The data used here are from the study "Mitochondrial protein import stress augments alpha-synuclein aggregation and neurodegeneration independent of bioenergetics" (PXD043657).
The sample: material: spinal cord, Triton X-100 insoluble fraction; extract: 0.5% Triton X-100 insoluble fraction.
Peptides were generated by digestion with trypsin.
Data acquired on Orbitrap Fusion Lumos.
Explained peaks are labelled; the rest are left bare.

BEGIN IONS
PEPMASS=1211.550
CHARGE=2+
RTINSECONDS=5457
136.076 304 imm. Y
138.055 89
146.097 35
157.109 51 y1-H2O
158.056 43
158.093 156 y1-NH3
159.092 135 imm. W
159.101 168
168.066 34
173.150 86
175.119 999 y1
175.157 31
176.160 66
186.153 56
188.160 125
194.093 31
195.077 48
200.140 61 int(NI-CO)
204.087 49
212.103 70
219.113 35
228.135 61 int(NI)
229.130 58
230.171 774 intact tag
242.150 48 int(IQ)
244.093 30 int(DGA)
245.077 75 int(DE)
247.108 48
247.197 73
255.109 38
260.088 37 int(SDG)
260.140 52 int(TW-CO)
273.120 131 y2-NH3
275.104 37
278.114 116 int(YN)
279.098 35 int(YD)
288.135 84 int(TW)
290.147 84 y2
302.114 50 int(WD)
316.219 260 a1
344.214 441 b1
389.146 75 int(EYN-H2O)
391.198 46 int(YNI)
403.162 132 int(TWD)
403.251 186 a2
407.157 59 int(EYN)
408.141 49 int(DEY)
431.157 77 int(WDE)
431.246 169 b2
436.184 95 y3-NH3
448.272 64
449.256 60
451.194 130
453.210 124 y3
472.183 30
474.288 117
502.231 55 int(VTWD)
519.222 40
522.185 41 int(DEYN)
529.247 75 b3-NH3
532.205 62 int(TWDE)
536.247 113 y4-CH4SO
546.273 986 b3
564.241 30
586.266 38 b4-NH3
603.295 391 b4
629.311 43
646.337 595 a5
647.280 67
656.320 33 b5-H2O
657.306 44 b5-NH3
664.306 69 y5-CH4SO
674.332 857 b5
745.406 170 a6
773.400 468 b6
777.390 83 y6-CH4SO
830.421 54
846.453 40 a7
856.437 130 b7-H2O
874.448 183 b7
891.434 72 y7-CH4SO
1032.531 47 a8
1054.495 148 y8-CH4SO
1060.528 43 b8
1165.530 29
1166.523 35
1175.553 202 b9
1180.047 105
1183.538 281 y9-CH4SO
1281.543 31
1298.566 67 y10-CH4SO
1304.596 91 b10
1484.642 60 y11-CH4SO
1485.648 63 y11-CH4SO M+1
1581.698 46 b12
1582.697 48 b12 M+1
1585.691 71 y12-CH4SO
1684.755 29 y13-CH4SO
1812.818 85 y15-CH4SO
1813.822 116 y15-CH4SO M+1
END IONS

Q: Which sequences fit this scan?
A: (tmt)-NSDGAVTWDEYNIQM(ox)YDR
Confidence in the match: very strong